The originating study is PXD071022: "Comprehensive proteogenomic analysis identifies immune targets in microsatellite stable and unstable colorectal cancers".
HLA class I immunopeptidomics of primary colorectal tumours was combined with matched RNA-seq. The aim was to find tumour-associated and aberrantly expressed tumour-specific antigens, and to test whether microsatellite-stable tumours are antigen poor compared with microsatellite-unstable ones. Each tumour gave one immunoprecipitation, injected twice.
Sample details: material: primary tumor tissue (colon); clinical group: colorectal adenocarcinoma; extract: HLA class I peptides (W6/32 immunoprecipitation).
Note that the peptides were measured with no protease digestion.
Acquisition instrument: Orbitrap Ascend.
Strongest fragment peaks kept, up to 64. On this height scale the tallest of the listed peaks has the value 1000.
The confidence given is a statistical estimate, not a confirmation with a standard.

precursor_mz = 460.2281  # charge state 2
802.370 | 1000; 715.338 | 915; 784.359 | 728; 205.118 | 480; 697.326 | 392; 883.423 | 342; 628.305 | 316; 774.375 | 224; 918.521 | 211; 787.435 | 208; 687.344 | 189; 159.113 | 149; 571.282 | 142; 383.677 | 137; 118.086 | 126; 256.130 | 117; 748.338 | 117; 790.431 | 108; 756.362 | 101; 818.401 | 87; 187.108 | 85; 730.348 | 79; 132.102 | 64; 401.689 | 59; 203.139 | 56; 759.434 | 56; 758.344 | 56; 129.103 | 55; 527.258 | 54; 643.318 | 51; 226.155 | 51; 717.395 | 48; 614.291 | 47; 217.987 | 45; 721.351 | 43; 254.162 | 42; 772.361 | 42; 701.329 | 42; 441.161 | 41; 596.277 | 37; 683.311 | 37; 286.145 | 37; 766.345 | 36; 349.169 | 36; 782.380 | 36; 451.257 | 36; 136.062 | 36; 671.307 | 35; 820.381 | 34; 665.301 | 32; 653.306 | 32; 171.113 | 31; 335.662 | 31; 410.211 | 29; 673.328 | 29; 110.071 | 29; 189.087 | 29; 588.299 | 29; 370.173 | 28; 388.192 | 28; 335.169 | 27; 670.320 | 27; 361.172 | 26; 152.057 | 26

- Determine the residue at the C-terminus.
  V, that is, valine.

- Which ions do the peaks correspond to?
  118.086: y1
205.118: y2
349.169: y4
721.351: y7
818.401: y8
571.282: b5
286.145: b5^2
628.305: b6
715.338: b7
802.370: b8
401.689: b8^2
187.108: y2-H2O
697.326: b7-H2O
784.359: b8-H2O
171.113: a2
687.344: a7
774.375: a8
254.162: PR internal
527.258: PRSEG internal
614.291: PRSEGS internal

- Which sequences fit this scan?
  1. TPRSEGSSV	0.99

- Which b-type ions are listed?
  b5, b6, b7 and b8.